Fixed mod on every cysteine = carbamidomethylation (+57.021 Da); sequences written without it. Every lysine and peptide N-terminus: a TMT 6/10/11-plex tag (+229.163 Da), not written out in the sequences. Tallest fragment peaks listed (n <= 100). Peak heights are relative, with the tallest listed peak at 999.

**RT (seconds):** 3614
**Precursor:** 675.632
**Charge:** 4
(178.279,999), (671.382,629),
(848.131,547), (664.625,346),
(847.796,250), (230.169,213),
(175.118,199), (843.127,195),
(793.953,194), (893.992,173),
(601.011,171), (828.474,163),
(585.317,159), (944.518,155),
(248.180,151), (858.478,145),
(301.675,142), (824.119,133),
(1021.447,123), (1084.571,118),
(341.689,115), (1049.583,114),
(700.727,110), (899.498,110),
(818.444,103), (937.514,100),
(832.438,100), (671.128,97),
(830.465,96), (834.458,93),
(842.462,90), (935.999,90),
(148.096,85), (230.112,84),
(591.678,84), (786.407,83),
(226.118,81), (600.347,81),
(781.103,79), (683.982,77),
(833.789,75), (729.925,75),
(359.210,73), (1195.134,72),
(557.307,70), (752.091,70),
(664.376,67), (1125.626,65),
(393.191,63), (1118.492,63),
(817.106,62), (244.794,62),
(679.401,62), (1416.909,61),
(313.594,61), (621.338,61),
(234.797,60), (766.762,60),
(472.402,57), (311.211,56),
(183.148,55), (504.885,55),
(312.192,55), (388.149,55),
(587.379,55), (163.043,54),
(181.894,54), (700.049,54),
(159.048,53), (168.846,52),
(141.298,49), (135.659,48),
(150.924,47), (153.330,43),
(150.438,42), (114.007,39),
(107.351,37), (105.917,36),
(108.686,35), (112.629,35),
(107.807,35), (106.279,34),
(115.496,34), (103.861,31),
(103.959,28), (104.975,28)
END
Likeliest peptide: ESRPLTAEQTTKLDAPTNLR
Certainty: very high
Mods: only the fixed ones
Molecular formula: C110[13C]8H201N31[15N]2O38
Calculated monoisotopic mass: 2698.5019 Da
Intensity explained: 39%
Measured neutral mass: 2698.499 Da
Annotation: 175.118 [y1], 230.169 [tag ion], 301.675 [b3++], 312.192 [PLT internal], 341.689 [b4-NH3++], 359.210 [b1], 557.307 [b8++], 585.317 [b3-NH3], 600.347 [y5], 601.011 [b12+++], 621.338 [b9++], 671.128 [precursor-H2O++++], 671.382 [y6], 679.401 [y10++], 700.727 [b15+++], 729.925 [y11++], 752.091 [y18+++], 766.762 [b17+++], 781.103 [y19+++], 786.407 [y7], 793.953 [y12++], 842.462 [b19+++], 858.478 [y13++], 893.992 [y14++], 899.498 [y8], 935.999 [y15-NH3++], 944.518 [y15++], 1049.583 [y17++]

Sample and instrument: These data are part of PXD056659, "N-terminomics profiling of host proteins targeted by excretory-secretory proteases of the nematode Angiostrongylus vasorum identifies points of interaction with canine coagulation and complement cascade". The study covers Canis lupus familiaris and Angiostrongylus vasorum. Experimental condition: material: serum; health: healthy; tmt channels: Angiostrongylus vasorum ESP-treated and PBS control, 5 dogs each; extract: post-polymer N-terminal peptides (TAILS). Proteolytic enzyme: trypsin. Run on Orbitrap Fusion Lumos, fragmented with HCD.